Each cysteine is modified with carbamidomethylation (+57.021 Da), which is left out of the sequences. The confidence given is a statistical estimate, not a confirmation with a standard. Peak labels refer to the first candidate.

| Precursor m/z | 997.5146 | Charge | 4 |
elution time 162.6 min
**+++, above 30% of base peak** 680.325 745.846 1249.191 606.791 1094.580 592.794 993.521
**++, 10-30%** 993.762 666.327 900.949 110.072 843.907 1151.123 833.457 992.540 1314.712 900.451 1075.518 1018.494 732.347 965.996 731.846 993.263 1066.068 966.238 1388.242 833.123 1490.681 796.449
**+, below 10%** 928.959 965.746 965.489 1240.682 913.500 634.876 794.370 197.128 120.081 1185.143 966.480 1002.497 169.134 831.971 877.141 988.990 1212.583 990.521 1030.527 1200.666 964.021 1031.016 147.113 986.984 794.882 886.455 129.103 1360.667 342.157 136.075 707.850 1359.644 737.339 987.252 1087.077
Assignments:
147.113 y1 +K
634.876 y11^2
796.449 y14^2 +PPE
831.971 y15^2 +A
913.500 y16^2 +Y
964.021 y17^2 +T
992.540 y18^2 +G
1066.068 y19^2 +F
1094.580 y20^2 +G
1151.123 y21^2 +L
1200.666 y22^2 +V
1249.191 y23^2 +P
833.123 y23^3
1314.712 y24^2 +M
1388.242 y25^2 +F
990.521 y27^3 +GH
1018.494 b8
1075.518 b9 +G
1212.583 b10 +H
606.791 b10^2
1359.644 b11 +F
680.325 b11^2
1490.681 b12 +M
745.846 b12^2
794.370 b13^2 +P
843.907 b14^2 +V
900.451 b15^2 +L
928.959 b16^2 +G
1002.497 b17^2 +F
1031.016 b18^2 +G
129.103 y1-H2O
1240.682 y23-NH3^2
737.339 b12-NH3^2
993.263 parent-NH3^4
169.134 internal PV-CO
197.128 internal PV
342.157 internal GHF
110.072 imm. H
120.081 imm. F
136.075 imm. Y
833.457 y23^3+i
900.949 b15^2+i
993.521 parent-NH3^4+i
Rank 1: YQRVELNDGHFMPVLGFGTYAPPEVPRNRAVEVTK
Posterior probability: 0.90
Close rivals: none close
Theoretical neutral mass: 3986.0261 Da
Precursor error: +0.8 ppm
Intensity explained: 79%
Species: Homo sapiens
Precursor neutral mass: 3986.029 Da
Residues the ladder does not order: Y1-D8, P22-E24, V25-T34

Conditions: The sample originates from Homo sapiens. Sample details: method: Q Exactive, LC-MS/MS. For digestion, trypsin was used. Dissociation method: HCD.